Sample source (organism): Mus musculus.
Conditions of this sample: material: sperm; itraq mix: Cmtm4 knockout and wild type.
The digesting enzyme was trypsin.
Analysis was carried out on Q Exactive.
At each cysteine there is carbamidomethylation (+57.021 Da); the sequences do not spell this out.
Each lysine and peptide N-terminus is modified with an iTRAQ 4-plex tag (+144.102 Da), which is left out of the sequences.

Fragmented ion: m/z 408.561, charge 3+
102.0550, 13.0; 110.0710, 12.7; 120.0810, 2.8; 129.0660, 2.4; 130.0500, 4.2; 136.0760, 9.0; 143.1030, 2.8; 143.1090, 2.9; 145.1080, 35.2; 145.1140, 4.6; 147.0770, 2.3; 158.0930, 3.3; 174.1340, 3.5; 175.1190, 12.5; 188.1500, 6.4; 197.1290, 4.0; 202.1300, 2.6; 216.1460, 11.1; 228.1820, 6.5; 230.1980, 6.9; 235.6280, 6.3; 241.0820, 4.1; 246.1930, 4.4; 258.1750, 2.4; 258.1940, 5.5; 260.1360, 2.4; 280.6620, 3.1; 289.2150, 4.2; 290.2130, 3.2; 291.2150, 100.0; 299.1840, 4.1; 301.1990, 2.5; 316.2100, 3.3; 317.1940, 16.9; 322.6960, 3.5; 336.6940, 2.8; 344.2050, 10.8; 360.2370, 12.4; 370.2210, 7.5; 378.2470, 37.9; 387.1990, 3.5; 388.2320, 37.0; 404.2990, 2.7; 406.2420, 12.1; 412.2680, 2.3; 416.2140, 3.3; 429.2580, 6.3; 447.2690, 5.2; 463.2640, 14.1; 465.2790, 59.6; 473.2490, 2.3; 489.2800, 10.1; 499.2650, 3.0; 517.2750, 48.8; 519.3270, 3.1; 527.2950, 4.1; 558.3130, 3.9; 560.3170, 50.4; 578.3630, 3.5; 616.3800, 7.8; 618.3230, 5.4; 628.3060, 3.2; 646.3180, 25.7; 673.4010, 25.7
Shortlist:
1) ATAEEISSK, probability 99%
Mods: only the fixed ones | Matched intensity: 61% | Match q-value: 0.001 | From protein: 2,4-dienoyl-CoA reductase [(3E)-enoyl-CoA-producing], mitochondrial (Decr1, Q9CQ62) | Location: 98-106
Marked peaks:
| m/z | ion |
|---|---|
| 102.0550 | Imm-E |
| 145.1080 | intact tag |
| 188.1500 | a1 |
| 216.1460 | b1 |
| 291.2150 | y1 |
| 299.1840 | b2-H2O |
| 317.1940 | b2 |
| 360.2370 | a3 |
| 370.2210 | b3-H2O |
| 378.2470 | y2 |
| 388.2320 | b3 |
| 447.2690 | y3-H2O |
| 465.2790 | y3 |
| 489.2800 | a4 |
| 499.2650 | b4-H2O |
| 517.2750 | b4 |
| 578.3630 | y4 |
| 618.3230 | a5 |
| 628.3060 | b5-H2O |
| 646.3180 | b5 |